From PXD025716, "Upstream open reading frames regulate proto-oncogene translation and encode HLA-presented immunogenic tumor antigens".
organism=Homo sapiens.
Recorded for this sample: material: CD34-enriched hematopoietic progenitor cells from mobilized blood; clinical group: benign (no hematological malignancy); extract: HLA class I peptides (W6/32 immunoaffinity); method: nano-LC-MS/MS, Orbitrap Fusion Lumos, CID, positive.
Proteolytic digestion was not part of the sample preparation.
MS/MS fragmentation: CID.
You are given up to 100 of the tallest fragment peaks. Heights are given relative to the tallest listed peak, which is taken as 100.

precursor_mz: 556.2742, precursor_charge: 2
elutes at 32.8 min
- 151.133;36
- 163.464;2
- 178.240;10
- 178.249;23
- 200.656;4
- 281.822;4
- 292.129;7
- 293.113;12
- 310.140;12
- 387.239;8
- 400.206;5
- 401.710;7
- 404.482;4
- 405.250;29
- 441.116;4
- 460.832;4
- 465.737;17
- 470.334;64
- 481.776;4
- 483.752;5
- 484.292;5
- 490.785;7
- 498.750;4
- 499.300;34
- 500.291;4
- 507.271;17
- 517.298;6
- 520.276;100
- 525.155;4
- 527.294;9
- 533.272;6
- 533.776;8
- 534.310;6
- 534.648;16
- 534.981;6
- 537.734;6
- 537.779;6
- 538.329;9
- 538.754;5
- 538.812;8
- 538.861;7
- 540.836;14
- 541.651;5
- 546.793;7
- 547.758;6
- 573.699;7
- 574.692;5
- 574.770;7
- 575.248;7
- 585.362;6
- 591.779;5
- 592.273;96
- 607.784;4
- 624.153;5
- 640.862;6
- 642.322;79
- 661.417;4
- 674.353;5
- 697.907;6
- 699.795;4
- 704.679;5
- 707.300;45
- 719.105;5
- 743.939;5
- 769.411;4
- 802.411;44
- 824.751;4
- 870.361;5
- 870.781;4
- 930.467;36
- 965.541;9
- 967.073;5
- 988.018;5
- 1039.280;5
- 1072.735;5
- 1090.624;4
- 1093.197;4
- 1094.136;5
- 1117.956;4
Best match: KLYDPGQQY
Confidence in the match: almost certain, 99%
Chemical formula: C51H74N12O16
Theoretical neutral mass: 1110.5346 Da
Precursor mass error: -0.7 ppm
Explained intensity: 43%
From protein: Rho GTPase-activating protein 45 (ARHGAP45, Q92619)
Observed mass: 1110.534 Da
Residues whose order the peaks leave open: K1-L2, P5-G6
Peak identities: y2 = 310.140, y5 = 592.273, y6 = 707.300, y7 = 870.361, b3 = 405.250, b4 = 520.276, b6 = 674.353, b7 = 802.411, b7²⁺ = 401.710, b8 = 930.467, b8²⁺ = 465.737, y2-H2O = 292.129, y2-NH3 = 293.113, y5-NH3 = 575.248, b3-H2O = 387.239, precursor-NH3²⁺ = 547.758